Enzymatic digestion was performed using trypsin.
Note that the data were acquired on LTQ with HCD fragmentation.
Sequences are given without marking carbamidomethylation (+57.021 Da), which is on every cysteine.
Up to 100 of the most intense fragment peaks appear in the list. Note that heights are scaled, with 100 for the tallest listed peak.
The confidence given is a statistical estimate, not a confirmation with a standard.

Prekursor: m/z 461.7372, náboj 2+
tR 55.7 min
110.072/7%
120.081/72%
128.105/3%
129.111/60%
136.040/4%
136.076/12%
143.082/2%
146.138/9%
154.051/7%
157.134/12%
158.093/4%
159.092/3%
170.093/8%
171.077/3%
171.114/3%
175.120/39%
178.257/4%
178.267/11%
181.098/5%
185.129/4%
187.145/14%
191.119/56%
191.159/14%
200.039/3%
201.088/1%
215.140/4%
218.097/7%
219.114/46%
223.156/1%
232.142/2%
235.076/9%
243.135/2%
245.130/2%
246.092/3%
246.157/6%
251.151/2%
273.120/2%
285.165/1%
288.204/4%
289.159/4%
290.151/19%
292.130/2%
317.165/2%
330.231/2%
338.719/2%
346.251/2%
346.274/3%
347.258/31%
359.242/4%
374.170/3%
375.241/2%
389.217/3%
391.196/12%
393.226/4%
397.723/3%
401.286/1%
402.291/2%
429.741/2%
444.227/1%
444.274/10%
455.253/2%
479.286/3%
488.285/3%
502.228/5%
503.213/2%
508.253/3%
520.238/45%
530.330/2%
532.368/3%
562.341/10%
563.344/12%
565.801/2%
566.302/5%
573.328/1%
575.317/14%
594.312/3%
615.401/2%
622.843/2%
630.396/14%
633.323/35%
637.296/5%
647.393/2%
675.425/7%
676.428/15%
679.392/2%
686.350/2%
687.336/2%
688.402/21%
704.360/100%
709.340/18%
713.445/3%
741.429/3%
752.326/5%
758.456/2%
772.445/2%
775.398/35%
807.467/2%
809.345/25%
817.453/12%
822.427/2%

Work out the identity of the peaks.
y1 +R 175.12, y3 +TD 391.20, y4 +E 520.24, y5++ +I 317.17, y6 +A 704.36, y7 +A 775.40, b2 +FA 219.11, b3 +A 290.15, b6 +IET 633.32, y1-NH3 158.09, y2-NH3 273.12, y3-NH3 374.17, y4-H2O 502.23, y4-NH3 503.21, y6-H2O 686.35, y6-NH3 687.34, a2 191.12, int. AA 143.08, int. AI-CO 157.13, int. AI 185.13, int. IE-CO 215.14, int. IE 243.14, imm. F 120.08

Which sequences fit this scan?
FAAIETDR (99%)

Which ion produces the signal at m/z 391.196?
The peak at m/z 391.196 is assigned to y3, which represents the last 3 residues (TDR), charge 1+.

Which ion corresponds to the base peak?
Peak at m/z 704.360, assigned y6: the last 6 residues (AIETDR), charge 1+.

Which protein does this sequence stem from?
Hydrolase protein (RHE_CH01403, Q2KAD0), residues 179 to 186.